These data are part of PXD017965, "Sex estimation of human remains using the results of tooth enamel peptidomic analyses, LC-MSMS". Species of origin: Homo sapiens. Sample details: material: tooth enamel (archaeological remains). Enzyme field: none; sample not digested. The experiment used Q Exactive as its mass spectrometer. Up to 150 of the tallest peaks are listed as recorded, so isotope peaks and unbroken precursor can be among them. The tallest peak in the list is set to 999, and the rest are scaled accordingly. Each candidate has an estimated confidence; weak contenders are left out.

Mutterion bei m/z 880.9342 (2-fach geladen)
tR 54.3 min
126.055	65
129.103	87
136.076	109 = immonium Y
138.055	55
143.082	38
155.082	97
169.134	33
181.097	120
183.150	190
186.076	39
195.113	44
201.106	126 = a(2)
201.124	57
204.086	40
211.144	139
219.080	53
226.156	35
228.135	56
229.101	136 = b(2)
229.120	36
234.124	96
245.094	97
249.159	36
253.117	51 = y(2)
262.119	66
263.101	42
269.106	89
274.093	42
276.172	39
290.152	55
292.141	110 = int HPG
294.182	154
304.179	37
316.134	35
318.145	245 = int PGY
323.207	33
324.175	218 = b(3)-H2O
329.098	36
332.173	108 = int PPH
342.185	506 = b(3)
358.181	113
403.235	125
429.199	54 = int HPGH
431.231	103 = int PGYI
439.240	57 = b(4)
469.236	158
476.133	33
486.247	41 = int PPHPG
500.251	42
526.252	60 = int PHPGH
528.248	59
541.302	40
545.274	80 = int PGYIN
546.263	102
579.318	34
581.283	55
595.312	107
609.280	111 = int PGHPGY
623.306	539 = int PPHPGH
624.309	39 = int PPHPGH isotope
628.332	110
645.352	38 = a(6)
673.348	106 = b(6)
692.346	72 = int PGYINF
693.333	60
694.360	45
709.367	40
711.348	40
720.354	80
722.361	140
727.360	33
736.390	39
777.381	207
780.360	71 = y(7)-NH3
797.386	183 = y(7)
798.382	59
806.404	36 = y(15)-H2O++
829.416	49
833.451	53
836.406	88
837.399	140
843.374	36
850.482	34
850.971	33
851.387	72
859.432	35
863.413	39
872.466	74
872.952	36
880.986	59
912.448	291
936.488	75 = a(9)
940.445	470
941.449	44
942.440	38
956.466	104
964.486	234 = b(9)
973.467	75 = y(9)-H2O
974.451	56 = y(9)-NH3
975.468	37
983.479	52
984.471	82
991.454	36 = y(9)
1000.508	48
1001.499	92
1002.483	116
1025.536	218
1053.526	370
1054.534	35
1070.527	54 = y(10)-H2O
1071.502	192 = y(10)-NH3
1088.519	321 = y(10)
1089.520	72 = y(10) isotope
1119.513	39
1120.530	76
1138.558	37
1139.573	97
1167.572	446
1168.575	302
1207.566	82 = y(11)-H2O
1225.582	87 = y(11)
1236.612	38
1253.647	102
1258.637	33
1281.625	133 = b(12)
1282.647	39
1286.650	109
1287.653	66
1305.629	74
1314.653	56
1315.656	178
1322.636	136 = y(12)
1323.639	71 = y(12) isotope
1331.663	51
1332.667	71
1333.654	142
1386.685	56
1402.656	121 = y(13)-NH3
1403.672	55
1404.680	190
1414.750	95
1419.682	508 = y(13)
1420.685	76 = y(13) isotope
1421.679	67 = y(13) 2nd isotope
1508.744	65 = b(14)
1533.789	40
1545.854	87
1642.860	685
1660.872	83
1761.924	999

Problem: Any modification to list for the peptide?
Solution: No reportable modification.

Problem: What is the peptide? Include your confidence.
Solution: MPLPPHPGHPGYINFS
Confidence in the match: 99%

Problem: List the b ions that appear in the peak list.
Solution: b2, b3, b4, b6, b9, b12 and b14.